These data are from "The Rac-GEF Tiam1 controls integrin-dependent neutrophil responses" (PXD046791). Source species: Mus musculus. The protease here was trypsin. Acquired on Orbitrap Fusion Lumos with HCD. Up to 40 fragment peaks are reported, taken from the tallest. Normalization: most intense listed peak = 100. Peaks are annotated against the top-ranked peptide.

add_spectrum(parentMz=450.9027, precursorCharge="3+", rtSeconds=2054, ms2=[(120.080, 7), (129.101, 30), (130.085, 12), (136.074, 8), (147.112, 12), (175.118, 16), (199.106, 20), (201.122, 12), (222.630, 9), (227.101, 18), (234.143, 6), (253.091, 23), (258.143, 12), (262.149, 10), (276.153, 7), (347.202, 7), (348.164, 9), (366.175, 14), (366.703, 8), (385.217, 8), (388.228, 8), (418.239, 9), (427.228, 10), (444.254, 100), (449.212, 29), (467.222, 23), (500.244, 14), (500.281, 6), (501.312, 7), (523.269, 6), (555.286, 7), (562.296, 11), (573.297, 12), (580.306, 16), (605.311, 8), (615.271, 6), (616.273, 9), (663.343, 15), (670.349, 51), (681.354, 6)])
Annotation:
175.12  y1
347.20  y3
444.25  y4
222.63  y4^2
573.30  y5
670.35  y6
253.09  b2
366.18  b3
467.22  b4
580.31  b5
681.35  b6
427.23  y4-NH3
555.29  y5-H2O
348.16  b3-H2O
449.21  b4-H2O
562.30  b5-H2O
663.34  b6-H2O
199.11  int TP
227.10  int PE
Rank 1: HDITLTPEPATR (very strong)
Mods: none
Elemental formula: C58H95N17O20
Share of listed intensity explained: 66%
Backbone bonds with an ion: 9 of 11
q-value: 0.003
From protein: Myeloperoxidase (Mpo, P11247)
Organism: Mus musculus
Order taken from the database: H1-D2, A10-T11